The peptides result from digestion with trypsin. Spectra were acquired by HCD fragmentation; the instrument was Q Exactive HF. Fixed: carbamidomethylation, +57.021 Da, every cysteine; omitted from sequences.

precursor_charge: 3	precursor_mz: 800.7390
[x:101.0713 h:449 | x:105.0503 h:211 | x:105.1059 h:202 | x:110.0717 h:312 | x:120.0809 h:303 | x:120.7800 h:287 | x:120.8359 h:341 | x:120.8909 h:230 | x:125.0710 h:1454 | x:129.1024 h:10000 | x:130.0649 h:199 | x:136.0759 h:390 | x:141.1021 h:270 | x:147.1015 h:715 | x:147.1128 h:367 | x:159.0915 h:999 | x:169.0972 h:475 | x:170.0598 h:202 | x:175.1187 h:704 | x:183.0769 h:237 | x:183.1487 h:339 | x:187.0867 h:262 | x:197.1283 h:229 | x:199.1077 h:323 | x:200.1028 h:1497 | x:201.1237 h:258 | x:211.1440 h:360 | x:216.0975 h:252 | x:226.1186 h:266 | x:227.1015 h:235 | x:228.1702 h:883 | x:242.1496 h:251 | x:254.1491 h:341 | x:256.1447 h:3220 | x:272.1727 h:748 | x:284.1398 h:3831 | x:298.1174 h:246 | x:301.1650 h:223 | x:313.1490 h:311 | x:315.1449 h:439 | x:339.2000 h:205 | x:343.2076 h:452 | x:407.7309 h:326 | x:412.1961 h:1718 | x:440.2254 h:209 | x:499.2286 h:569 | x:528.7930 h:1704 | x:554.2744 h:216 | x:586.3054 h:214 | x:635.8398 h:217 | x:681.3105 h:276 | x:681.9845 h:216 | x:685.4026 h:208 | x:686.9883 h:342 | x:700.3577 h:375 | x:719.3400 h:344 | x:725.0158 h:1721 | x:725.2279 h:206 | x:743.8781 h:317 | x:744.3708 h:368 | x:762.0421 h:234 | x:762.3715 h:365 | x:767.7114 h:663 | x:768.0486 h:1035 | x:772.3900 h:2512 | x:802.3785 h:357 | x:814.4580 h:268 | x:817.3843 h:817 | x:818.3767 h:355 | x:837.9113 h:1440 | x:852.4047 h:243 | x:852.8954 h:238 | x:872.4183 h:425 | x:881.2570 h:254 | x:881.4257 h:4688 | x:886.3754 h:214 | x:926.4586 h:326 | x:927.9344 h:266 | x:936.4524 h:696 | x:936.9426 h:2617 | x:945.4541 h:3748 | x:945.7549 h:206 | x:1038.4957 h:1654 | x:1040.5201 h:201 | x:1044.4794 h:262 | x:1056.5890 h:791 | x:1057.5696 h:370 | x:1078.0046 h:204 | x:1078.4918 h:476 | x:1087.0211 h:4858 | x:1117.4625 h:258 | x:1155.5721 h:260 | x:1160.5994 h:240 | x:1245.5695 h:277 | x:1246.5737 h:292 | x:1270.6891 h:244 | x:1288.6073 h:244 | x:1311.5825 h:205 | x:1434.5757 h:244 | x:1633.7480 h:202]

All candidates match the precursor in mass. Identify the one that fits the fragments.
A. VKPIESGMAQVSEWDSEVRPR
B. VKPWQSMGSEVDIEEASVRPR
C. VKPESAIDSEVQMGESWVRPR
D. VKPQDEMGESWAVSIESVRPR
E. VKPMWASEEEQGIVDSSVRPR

Candidate B, VKPWQSMGSEVDIEEASVRPR. Matched b and y fragment ions: 6 for A, 20 for B, 6 for C, 5 for D and 5 for E.

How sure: 99%
Interpreted peaks:
* 175.1187 = y1
* 272.1727 = y2
* 685.4026 = y6
* 343.2076 = y6++
* 814.4580 = y7
* 407.7309 = y7++
* 1056.5890 = y9
* 528.7930 = y9++
* 586.3054 = y10++
* 1270.6891 = y11
* 635.8398 = y11++
* 700.3577 = y12++
* 743.8781 = y13++
* 772.3900 = y14++
* 837.9113 = y15++
* 881.4257 = y16++
* 945.4541 = y17++
* 1038.4957 = y18++
* 1087.0211 = y19++
* 725.0158 = y19+++
* 767.7114 = y20+++
* 228.1702 = b2
* 926.4586 = y8-NH3
* 872.4183 = y16-H2O++
* 936.4524 = y17-H2O++
* 936.9426 = y17-NH3++
* 1078.0046 = y19-H2O++
* 211.1440 = b2-NH3
* 216.0975 = QS internal
* 256.1447 = PW-CO internal
* 284.1398 = PW internal
* 315.1449 = WQ internal
* 412.1961 = PWQ internal
* 499.2286 = PWQS internal
* 101.0713 = imm Q
* 159.0915 = imm W
* 768.0486 = y20+++ M+1